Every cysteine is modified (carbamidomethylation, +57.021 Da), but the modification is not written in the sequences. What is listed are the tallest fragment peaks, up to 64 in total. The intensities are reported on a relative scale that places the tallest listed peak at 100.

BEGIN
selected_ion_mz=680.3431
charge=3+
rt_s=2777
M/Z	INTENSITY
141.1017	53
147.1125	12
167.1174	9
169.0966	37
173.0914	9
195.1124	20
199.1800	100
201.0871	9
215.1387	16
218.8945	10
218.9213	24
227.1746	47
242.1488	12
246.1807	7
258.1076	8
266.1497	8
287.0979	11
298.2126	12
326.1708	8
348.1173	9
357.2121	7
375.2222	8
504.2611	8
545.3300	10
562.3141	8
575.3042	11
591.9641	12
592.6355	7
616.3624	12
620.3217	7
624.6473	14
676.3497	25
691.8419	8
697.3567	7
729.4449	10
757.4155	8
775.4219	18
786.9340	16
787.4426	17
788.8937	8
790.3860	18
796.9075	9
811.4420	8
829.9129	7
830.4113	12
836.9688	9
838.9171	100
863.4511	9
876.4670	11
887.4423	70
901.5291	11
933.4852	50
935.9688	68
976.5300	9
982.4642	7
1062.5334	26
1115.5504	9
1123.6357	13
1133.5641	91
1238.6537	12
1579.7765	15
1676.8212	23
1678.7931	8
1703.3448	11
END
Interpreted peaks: 1123.64 = y9, 562.31 = y9++, 1238.65 = y10, 1579.78 = y13, 790.39 = y13++, 1676.82 = y14, 838.92 = y14++, 887.44 = y15++, 591.96 = y15+++, 935.97 = y16++, 169.10 = b2, 266.15 = b3, 829.91 = y14-H2O++, 830.41 = y14-NH3++, 141.10 = a2
Suggested sequence: APPPPPEDDGYRKPVQLY
Confidence: strong, 90%
Monoisotopic mass: 2038.0160 Da
Matched intensity: 36%
From protein: Flightin (fln, P35554)
Position in protein: 65-82
Species: Drosophila melanogaster

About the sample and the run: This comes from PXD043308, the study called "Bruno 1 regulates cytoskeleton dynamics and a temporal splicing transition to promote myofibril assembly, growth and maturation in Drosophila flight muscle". The sample originates from Drosophila melanogaster. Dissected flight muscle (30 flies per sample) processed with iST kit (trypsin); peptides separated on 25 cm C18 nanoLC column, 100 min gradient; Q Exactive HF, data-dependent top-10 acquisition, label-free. The sample: material: flight muscle. The digestion used trypsin. Which instrument and fragmentation? Q Exactive HF and HCD.